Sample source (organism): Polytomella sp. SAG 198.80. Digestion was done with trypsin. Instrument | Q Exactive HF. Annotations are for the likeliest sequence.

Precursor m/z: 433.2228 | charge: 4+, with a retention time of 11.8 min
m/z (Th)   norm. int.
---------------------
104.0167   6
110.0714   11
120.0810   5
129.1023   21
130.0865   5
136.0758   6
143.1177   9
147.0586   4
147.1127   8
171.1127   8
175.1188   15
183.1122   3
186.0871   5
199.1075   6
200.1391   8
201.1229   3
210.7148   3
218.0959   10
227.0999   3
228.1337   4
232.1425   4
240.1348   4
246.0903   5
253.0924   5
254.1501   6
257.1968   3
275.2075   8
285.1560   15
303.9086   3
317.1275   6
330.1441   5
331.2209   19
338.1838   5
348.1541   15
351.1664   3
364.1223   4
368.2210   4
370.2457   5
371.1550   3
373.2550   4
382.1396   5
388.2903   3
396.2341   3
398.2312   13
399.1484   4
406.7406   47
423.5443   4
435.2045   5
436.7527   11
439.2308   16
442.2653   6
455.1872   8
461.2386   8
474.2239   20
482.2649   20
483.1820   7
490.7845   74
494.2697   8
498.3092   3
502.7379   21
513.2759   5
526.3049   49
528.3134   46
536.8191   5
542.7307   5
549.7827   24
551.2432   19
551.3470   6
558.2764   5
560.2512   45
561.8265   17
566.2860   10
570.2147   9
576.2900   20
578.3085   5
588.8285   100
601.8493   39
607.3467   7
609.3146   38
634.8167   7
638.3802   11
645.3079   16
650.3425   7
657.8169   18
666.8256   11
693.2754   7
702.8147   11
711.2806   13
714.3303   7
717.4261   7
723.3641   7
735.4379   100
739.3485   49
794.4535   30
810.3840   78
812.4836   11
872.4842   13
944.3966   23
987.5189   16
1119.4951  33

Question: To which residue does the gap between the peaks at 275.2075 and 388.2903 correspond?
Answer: Here the gap is 113.0828, a match for leucine or isoleucine (L/I) with its residue mass of 113.0841.

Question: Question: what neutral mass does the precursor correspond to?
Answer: Mass (neutral) 1728.862 Da, computed as (m/z − 1.00728) × 4.

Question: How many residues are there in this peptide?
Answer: 15 residues.

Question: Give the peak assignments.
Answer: 110.07 = immonium H; 129.10 = y(1)-18; 130.09 = y(1)-17; 136.08 = immonium Y; 143.12 = a(2); 147.11 = y(1); 171.11 = b(2); 257.20 = y(2)-18; 275.21 = y(2); 285.16 = b(3); 330.14 = PSY-18 internal; 348.15 = PSY internal; 368.22 = y(6)^2+; 388.29 = y(3); 436.75 = y(7)^2+; 461.24 = PSYL internal; 483.18 = TEDH internal; 494.27 = y(8)^2+; 513.28 = b(5); 549.78 = y(9)-18^2+; 551.35 = y(4); 609.31 = y(10)^2+; 638.38 = y(5); 657.82 = y(11)-18^2+; 666.83 = y(11)^2+; 717.43 = y(6)-18; 723.36 = y(12)^2+; 735.44 = y(6); 872.48 = y(7); 987.52 = y(8)

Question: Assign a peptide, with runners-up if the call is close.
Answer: VANLDTEDHPSYLKK, 0.99

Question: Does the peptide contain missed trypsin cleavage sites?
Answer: Cleavage did not occur after K14; the total is 1.